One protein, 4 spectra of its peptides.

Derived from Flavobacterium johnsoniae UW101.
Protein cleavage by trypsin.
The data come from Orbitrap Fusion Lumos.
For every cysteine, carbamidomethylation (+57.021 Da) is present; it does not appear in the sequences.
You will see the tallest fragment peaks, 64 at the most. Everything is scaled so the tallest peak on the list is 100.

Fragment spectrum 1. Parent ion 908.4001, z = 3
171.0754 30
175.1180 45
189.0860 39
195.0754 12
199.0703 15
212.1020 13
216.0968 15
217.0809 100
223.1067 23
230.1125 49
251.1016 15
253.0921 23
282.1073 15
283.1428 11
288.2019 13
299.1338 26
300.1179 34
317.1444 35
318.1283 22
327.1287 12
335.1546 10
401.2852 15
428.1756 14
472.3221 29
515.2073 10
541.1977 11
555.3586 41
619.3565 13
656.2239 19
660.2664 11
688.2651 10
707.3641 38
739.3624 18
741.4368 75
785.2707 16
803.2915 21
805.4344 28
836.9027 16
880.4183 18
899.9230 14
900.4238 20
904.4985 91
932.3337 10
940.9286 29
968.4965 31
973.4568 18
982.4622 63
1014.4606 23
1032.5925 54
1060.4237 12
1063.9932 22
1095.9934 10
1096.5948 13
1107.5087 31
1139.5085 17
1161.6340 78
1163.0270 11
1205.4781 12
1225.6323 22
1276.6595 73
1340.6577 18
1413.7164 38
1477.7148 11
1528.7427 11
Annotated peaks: 175.1180: y1 | 288.2019: y2 | 401.2852: y3 | 472.3221: y4 | 619.3565: y5 | 805.4344: y6 | 968.4965: y7 | 1096.5948: y8 | 1225.6323: y9 | 1340.6577: y10 | 1477.7148: y11 | 739.3624: y11++ | 940.9286: y16++ | 1014.4606: y17++ | 1095.9934: y18++ | 1139.5085: y19++ | 217.0809: b2 | 318.1283: b3 | 555.3586: y5-CH4SO | 741.4368: y6-CH4SO | 904.4985: y7-CH4SO | 1032.5925: y8-CH4SO | 1161.6340: y9-CH4SO | 1276.6595: y10-CH4SO | 1413.7164: y11-CH4SO | 707.3641: y11-CH4SO++ | 1528.7427: y12-CH4SO | 982.4622: y17-CH4SO++ | 1063.9932: y18-CH4SO++ | 1107.5087: y19-CH4SO++ | 199.0703: b2-H2O | 300.1179: b3-H2O | 428.1756: b4-H2O | 515.2073: b5-H2O | 189.0860: a2 | 299.1338: int. TQS-H2O | 317.1444: int. TQS
Call: TDTQSYFGSGSDHDEKYWM(ox)ALLR [99%]

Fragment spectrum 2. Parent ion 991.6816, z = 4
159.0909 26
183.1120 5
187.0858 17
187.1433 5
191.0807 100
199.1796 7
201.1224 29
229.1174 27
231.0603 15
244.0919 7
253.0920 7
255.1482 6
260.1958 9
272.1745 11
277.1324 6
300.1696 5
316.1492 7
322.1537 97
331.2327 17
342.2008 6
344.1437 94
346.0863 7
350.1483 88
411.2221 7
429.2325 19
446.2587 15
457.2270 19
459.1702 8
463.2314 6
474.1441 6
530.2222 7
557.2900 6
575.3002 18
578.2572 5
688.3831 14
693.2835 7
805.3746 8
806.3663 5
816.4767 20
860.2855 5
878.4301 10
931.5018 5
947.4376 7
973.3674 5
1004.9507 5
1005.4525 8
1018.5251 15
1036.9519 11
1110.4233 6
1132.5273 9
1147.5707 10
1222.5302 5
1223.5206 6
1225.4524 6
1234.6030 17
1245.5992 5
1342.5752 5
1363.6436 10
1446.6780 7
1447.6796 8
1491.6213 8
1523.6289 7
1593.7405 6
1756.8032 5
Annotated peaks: 260.1958: y2 | 331.2327: y3 | 446.2587: y4 | 575.3002: y5 | 688.3831: y6 | 816.4767: y7 | 931.5018: y8 | 1018.5251: y9 | 1147.5707: y10 | 1234.6030: y11 | 1363.6436: y12 | 1036.9519: y17++ | 1222.5302: y20++ | 350.1483: b2 | 463.2314: b3 | 578.2572: b4 | 693.2835: b5 | 806.3663: b6 | 429.2325: y4-NH3 | 557.2900: y5-H2O | 1446.6780: y13-CH4SO | 1004.9507: y17-CH4SO++ | 322.1537: a2 | 201.1224: int. LD-CO | 229.1174: int. LD | 231.0603: int. DD | 244.0919: int. DQ | 253.0920: int. HD | 272.1745: int. WL-CO | 300.1696: int. WL | 342.2008: int. DIL | 344.1437: int. LDD | 346.0863: int. DDD | 457.2270: int. LDDI | 459.1702: int. LDDD | 474.1441: int. DDDQ | 530.2222: int. WLDD | 159.0909: Imm-W | 1005.4525: y17-CH4SO++ isotope | 1447.6796: y13-CH4SO isotope
Call: YWLDDILDDDQQEEIHDYFM(ox)ESESDKIEDALK [99%]

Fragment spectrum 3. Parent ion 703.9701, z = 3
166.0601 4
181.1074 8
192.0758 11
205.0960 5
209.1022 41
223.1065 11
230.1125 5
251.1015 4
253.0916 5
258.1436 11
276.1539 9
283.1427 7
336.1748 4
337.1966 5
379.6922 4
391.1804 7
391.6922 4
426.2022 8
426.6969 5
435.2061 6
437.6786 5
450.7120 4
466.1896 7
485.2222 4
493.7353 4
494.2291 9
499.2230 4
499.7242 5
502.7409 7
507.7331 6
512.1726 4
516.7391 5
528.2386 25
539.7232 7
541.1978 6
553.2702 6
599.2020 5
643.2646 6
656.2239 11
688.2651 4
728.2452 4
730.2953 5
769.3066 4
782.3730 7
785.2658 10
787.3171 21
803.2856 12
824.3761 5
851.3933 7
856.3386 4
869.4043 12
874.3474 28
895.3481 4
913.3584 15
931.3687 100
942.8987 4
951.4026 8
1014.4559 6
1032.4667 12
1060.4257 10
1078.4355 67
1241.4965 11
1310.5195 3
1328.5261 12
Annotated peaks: 276.1539: y2 | 391.1804: y3 | 528.2386: y4 | 643.2646: y5 | 730.2953: y6 | 787.3171: y7 | 874.3474: y8 | 437.6786: y8++ | 931.3687: y9 | 466.1896: y9++ | 1078.4355: y10 | 539.7232: y10++ | 1241.4965: y11 | 1328.5261: y12 | 951.4026: y17++ | 209.1022: b2 | 337.1966: b3 | 553.2702: b5 | 782.3730: b7 | 391.6922: b7++ | 869.4043: b8 | 435.2061: b8++ | 1032.4667: b9 | 516.7391: b9++ | 258.1436: y2-H2O | 769.3066: y7-H2O | 856.3386: y8-H2O | 913.3584: y9-H2O | 1060.4257: y10-H2O | 1310.5195: y12-H2O | 942.8987: y17-NH3++ | 851.3933: b8-H2O | 426.2022: b8-H2O++ | 426.6969: b8-NH3++ | 1014.4559: b9-H2O | 507.7331: b9-H2O++ | 181.1074: a2 | 205.0960: int. FG | 223.1065: int. SY-CO | 230.1125: int. TQ | 251.1015: int. SY | 253.0916: int. DH
Call: AHKTDTQSYFGSGSDHDEK [99%]

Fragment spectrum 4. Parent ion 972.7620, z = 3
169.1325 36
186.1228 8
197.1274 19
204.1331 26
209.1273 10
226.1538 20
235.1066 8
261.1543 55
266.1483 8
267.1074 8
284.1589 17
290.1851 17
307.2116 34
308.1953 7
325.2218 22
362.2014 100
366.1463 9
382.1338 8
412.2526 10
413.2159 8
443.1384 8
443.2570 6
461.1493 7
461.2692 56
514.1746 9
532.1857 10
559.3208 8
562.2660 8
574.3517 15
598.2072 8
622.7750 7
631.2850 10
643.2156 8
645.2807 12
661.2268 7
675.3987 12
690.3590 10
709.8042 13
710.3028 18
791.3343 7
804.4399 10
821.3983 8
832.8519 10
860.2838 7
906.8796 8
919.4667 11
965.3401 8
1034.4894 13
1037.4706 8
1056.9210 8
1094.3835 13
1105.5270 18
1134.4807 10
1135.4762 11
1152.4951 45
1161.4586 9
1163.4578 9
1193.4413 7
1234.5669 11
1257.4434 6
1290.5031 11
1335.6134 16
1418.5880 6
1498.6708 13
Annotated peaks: 204.1331: y2 | 261.1543: y3 | 362.2014: y4 | 461.2692: y5 | 574.3517: y6 | 675.3987: y7 | 804.4399: y8 | 919.4667: y9 | 1034.4894: y10 | 1105.5270: y11 | 1234.5669: y12 | 1335.6134: y13 | 1498.6708: y14 | 226.1538: b2 | 325.2218: b3 | 412.2526: b4 | 559.3208: b5 | 690.3590: b6 | 821.3983: b7 | 1037.4706: b9 | 1152.4951: b10 | 645.2807: b11++ | 1418.5880: b12 | 709.8042: b12++ | 791.3343: b13++ | 1056.9210: b18++ | 186.1228: y2-H2O | 443.2570: y5-H2O | 209.1273: b2-NH3 | 307.2116: b3-H2O | 308.1953: b3-NH3 | 1134.4807: b10-H2O | 1135.4762: b10-NH3 | 832.8519: b14-H2O++ | 1163.4578: b20-NH3++ | 169.1325: int. PV-CO | 197.1274: int. PV | 235.1066: int. SF | 266.1483: int. PVS-H2O | 267.1074: int. HE | 284.1589: int. PVS | 366.1463: int. SFM | 382.1338: int. EDH | 461.1493: int. DDET | 562.2660: int. PVSFM | 710.3028: b12++ isotope
Call: KPVSFMMSEDHEYTEADDETIVTGGK [99%]

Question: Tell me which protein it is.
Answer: DNA helicase RecQ (Fjoh_0281, A5FNA4).

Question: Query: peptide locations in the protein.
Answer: AHKTDTQSYFGSGSDHDEK (451-469), TDTQSYFGSGSDHDEKYWMALLR (454-476), KPVSFMMSEDHEYTEADDETIVTGGK (506-531), YWLDDILDDDQQEEIHDYFMESESDKIEDALK (676-707).

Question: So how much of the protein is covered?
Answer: Together they cover 84 out of 731 residues (11%).